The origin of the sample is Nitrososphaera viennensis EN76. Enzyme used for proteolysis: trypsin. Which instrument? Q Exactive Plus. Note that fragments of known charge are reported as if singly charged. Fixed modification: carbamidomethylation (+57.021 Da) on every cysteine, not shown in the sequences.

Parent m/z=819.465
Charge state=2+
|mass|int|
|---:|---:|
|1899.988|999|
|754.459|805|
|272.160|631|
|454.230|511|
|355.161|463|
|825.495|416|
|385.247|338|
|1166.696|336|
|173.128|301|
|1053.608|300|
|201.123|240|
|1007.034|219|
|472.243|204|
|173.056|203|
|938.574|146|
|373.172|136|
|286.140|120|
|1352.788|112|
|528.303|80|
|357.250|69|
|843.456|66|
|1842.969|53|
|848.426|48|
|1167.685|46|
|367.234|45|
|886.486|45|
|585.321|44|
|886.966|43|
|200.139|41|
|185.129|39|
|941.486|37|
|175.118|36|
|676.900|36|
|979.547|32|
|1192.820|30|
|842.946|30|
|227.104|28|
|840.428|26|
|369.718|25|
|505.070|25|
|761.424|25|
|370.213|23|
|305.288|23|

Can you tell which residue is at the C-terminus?
Arginine, R.

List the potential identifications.
[Carbamyl]-EISVLDLAPGSKPIR
Confidence in the match: probable, 90%

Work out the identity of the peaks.
173.056 -> b1, 173.128 -> IS-CO internal, 175.118 -> y1, 185.129 -> LA internal, 201.123 -> IS internal, 286.140 -> b2, 355.161 -> b3-H2O, 373.172 -> b3, 454.230 -> b4-H2O, 472.243 -> b4, 585.321 -> b5, 676.900 -> y13²⁺, 754.459 -> y7, 825.495 -> y8, 938.574 -> y9, 1053.608 -> y10, 1166.696 -> y11, 1352.788 -> y13

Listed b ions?
b1, b2, b3, b4 and b5.

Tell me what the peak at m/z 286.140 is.
The annotation at m/z 286.140 is b2, which stands for the first 2 residues (EI), charge 1+.